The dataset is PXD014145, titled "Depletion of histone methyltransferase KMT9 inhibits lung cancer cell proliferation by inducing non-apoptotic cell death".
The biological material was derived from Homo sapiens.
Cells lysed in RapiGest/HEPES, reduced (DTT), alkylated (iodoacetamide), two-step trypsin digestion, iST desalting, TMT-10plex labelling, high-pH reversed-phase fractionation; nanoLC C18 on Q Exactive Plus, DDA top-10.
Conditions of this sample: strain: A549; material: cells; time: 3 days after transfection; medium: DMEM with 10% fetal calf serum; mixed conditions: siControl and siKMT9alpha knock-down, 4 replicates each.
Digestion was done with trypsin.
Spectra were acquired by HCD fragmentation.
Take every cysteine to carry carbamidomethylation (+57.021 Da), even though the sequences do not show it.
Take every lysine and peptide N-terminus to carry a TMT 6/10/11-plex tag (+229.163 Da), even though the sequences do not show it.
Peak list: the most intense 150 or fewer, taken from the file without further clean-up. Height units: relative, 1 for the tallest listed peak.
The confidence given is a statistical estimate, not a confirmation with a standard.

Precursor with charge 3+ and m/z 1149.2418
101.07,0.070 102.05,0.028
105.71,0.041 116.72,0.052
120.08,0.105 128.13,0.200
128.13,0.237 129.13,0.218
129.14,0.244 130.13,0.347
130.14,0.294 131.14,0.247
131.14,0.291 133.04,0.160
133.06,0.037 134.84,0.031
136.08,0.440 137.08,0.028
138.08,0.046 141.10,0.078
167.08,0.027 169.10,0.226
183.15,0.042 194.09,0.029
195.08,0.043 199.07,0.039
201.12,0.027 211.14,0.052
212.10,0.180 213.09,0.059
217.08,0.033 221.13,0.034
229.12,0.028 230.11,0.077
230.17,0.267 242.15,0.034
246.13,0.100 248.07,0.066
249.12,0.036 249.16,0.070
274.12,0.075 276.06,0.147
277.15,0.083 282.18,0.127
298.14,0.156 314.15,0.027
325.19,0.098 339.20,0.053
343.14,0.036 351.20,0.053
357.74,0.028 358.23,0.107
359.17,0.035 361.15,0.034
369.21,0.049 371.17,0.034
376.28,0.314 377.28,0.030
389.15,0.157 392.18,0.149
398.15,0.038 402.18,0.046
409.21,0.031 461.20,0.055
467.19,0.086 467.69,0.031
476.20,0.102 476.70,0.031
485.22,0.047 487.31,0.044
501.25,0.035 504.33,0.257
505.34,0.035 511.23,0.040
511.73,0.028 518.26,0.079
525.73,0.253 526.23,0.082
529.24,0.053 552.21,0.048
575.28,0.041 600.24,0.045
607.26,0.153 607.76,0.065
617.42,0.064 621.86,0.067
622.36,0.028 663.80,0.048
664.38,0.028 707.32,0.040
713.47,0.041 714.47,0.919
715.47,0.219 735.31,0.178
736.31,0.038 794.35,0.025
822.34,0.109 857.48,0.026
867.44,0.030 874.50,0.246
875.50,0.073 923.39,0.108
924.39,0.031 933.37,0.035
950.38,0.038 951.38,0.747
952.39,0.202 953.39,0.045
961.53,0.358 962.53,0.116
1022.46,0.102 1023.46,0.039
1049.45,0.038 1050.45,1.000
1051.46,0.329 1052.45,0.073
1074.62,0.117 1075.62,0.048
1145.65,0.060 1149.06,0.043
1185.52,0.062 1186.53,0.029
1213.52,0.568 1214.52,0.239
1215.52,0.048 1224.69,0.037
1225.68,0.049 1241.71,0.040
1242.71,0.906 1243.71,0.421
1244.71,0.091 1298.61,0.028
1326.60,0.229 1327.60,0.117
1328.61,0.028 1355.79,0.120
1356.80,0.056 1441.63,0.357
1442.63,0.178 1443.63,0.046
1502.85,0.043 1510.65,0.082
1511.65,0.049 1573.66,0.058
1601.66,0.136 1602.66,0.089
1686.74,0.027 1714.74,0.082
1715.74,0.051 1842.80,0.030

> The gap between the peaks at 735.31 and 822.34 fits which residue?
The peaks are 87.03 apart, matching serine (S) with residue mass 87.03.

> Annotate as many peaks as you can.
y1 +K	376.28
y2 +Q	504.33
y3 +L	617.42
y4 +P	714.47
y4^2	357.74
y5 +C	874.50
y6 +S	961.53
y7 +L	1074.62
y8 +A	1145.65
y9 +P	1242.71
y9^2	621.86
y10 +L	1355.79
y11 +F	1502.85
b1 +Q	358.23
b2 +C	518.26
b3 +G	575.28
b4 +C	735.31
b5 +S	822.34
b6 +E	951.38
b7 +V	1050.45
b8 +Y	1213.52
b9 +L	1326.60
b10 +D	1441.63
b11 +C	1601.66
b12 +L	1714.74
b13 +Q	1842.80
y2-NH3	487.31
y5-NH3	857.48
y9-H2O	1224.69
y9-NH3	1225.68
b6-H2O	933.37
a4	707.32
a5	794.35
a6	923.39
a7	1022.46
a8	1185.52
a9	1298.61
a11	1573.66
a12	1686.74
int PA-CO	141.10
int PA	169.10
int LP-CO	183.15
int SE-H2O	199.07
int LS	201.12
int LP	211.14
int QT-H2O	212.10
int SE	217.08
int TF-CO	221.13
int EV	229.12
int QT	230.11
int LQ	242.15
int CL-CO	246.13
int CS	248.07
int TF	249.12
int YL-CO	249.16
int CL	274.12
int DC	276.06
int YL	277.15
int LPA	282.18
int PLQ	339.20
int LSC-H2O	343.14
int LSC	361.15
int PALS	369.21
int CPL	371.17
int LDC	389.15
int EVY	392.18
int CLQ	402.18
int PALSC	529.24
int YLDC	552.21
Q immonium	101.07
E immonium	102.05
F immonium	120.08
C(cam) immonium	133.04
Y immonium	136.08
tag ion	230.17
reporter	128.13
reporter	128.13
reporter	129.13
reporter	129.14
reporter	130.13
reporter	130.14
reporter	131.14
reporter	131.14
Y immonium M+1	137.08
y1 M+1	377.28
y2 M+1	505.34
y9^2 M+1	622.36
y4 M+1	715.47
b4 M+1	736.31
y5 M+1	875.50
a6 M+1	924.39
b6 M+1	952.39
b6 M+2	953.39
y6 M+1	962.53
a7 M+1	1023.46
b7 M+1	1051.46
b7 M+2	1052.45
y7 M+1	1075.62
a8 M+1	1186.53
b8 M+1	1214.52
b8 M+2	1215.52
y9 M+1	1243.71
y9 M+2	1244.71
b9 M+1	1327.60
b9 M+2	1328.61
y10 M+1	1356.80
b10 M+1	1442.63
b10 M+2	1443.63
b11 M+1	1602.66
b12 M+1	1715.74

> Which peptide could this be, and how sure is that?
QCGCSEVYLDCLQTFLPALSCPLQK
Probability: 99%

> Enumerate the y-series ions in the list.
y1, y2, y3, y4, y5, y6, y7, y8, y9, y10 and y11.

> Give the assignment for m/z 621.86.
Ion y9^2 is the peak at m/z 621.86: the last 9 residues (PALSCPLQK), charge 2+.

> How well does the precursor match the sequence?
The m/z calculates to 1149.2391, so the error is +2.3 ppm.